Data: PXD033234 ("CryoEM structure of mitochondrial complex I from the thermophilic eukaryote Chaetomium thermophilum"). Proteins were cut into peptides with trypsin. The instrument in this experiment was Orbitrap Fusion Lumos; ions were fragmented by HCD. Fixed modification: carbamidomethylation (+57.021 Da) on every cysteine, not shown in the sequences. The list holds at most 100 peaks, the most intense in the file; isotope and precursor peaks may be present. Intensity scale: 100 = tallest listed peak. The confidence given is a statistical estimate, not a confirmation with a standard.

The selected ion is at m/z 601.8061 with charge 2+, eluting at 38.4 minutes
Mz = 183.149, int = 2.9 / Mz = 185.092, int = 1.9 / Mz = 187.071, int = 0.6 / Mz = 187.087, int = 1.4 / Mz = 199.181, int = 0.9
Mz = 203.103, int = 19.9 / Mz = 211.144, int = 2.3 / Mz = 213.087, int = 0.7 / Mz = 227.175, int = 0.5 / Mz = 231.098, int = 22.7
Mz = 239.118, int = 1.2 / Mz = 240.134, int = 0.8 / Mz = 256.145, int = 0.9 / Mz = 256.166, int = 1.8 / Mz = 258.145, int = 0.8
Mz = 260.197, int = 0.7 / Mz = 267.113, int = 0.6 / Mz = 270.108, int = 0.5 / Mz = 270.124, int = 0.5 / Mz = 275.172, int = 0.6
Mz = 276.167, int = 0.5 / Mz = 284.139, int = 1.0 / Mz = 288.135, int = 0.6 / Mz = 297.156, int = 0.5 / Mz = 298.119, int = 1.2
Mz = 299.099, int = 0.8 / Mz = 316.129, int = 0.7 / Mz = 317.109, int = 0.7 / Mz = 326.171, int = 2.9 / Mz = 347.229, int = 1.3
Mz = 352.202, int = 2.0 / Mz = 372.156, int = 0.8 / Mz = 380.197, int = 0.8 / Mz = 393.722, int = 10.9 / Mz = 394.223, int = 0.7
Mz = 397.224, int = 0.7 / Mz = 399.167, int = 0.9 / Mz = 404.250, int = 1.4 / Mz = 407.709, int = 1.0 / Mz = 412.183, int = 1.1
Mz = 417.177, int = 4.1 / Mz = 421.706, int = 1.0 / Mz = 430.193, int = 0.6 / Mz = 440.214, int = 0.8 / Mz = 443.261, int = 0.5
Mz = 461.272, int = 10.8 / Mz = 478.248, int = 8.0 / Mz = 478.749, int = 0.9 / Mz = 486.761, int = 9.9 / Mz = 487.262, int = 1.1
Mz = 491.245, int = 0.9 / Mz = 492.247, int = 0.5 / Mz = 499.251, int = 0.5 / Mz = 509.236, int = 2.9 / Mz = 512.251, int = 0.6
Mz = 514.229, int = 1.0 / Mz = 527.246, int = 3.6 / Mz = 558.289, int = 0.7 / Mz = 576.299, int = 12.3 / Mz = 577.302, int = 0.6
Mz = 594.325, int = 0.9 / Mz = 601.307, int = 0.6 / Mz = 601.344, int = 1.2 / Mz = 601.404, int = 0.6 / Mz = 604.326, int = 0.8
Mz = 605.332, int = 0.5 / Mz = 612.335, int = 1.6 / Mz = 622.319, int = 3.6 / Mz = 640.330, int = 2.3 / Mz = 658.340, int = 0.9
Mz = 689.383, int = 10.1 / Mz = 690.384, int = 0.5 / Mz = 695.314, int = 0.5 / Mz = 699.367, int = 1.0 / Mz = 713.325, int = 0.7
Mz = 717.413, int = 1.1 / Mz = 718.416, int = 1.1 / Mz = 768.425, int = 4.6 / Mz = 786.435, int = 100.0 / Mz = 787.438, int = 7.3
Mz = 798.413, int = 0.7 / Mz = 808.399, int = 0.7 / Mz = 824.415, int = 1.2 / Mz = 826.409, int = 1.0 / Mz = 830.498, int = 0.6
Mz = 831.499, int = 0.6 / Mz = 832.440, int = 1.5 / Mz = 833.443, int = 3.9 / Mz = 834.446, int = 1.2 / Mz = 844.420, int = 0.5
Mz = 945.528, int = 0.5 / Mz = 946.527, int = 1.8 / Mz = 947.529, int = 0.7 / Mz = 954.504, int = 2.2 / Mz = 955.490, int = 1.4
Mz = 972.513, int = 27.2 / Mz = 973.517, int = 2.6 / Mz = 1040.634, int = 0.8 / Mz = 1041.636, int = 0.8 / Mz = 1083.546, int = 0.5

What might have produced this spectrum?
- TEWPLDGGSIK, probability 99%

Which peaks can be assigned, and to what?
183.149: int. PL-CO | 203.103: a2 | 211.144: int. PL | 213.087: b2-H2O | 231.098: b2 | 240.134: int. GSI-H2O | 256.145: int. WP-CO | 258.145: int. GSI | 260.197: y2 | 284.139: int. WP | 288.135: int. EW-CO | 298.119: int. EW-H2O | 316.129: int. EW | 317.109: int. DGGS | 326.171: int. PLD | 347.229: y3 | 393.722: y8^2+ | 394.223: y8^2+ isotope | 397.224: int. WPL | 399.167: b3-H2O | 404.250: y4 | 417.177: b3 | 440.214: int. PLDGG | 443.261: y5-H2O | 461.272: y5 | 478.248: y9-NH3^2+ | 478.749: y9-NH3^2+ isotope | 486.761: y9^2+ | 487.262: y9^2+ isotope | 512.251: int. WPLD | 514.229: b4 | 527.246: int. PLDGGS | 558.289: y6-H2O | 576.299: y6 | 577.302: y6 isotope | 689.383: y7 | 690.384: y7 isotope | 768.425: y8-H2O | 786.435: y8 | 787.438: y8 isotope | 954.504: y9-H2O | 955.490: y9-NH3 | 972.513: y9 | 973.517: y9 isotope | 1083.546: y10-H2O

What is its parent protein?
Copper acquisition factor BIM1-like domain-containing protein (CTHT_0074010, G0SI03, Chaetomium thermophilum), residues 61 to 71.